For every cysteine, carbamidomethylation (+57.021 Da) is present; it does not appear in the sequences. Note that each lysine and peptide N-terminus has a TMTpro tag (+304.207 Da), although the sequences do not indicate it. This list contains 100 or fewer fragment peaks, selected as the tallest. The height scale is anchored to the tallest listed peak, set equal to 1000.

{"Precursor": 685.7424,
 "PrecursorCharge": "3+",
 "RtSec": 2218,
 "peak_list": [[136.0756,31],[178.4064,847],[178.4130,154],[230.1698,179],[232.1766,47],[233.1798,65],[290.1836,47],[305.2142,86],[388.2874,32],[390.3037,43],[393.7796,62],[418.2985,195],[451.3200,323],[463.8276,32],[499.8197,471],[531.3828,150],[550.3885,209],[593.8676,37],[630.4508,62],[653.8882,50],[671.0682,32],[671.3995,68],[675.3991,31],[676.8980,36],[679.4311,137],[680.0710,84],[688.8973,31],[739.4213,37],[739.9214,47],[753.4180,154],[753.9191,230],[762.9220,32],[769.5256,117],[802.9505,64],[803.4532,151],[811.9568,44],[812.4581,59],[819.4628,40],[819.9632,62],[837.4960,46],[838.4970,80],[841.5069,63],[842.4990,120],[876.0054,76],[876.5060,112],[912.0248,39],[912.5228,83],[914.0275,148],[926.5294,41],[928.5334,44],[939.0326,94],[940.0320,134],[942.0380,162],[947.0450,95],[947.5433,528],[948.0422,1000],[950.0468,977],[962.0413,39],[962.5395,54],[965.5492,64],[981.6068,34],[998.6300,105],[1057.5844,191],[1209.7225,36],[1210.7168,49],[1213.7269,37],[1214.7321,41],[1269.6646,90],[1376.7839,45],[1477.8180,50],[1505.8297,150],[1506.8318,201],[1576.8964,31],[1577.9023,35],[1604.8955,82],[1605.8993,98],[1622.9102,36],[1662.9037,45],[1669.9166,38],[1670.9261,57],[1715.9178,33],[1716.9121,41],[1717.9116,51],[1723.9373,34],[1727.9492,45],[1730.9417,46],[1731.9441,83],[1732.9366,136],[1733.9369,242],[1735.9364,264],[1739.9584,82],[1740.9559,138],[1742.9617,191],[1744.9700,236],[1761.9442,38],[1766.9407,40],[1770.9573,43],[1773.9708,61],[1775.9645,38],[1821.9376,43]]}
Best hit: LIVRPDNTYEVK - 99%
Mods: only the fixed ones; Molecular formula: C81[13C]14H157N19[15N]4O26; Theoretical neutral mass: 2054.2021 Da; Precursor mass error: +1.6 ppm; Matched intensity: 32%; Cleavages seen: 9 of 11; Measured neutral mass: 2054.205 Da; Termini: one end was not made by the enzyme; Order not shown by the fragments: P5-D6, N7-T8
Peaks accounted for:
Y immonium: 136.0756
cleaved tag: 305.2142
a1: 390.3037
b4^2: 393.7796
b1: 418.2985
y1: 451.3200
b6^2: 499.8197
b2: 531.3828
y2: 550.3885
b3: 630.4508
y3: 679.4311
prec-NH3^3: 680.0710
b9^2: 688.8973
b10^2: 753.4180
y10-H2O^2: 753.9191
y10^2: 762.9220
b4-NH3: 769.5256
b11^2: 802.9505
y11^2: 819.4628
y11^2 isotope: 819.9632
y4: 842.4990
b6-NH3: 981.6068
b6: 998.6300
y6: 1057.5844
b8: 1213.7269
b8 isotope: 1214.7321
y8: 1269.6646
b9: 1376.7839
b10: 1505.8297
y10-H2O: 1506.8318
a11: 1576.8964
a11 isotope: 1577.9023
b11: 1604.8955
b11 isotope: 1605.8993

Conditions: Source species: Homo sapiens. Sample details: strain: HCT116; material: cell lysate; extract: soluble fraction after 48-58 °C heat gradient; multiplexed treatments: water control, O-acetyl-ADP-ribose, ADP-ribose, nicotinamide, NAD, AMP (1 mM each). Enzymatic digestion was performed using trypsin. The instrument in this experiment was Orbitrap Fusion Lumos; ions were fragmented by HCD.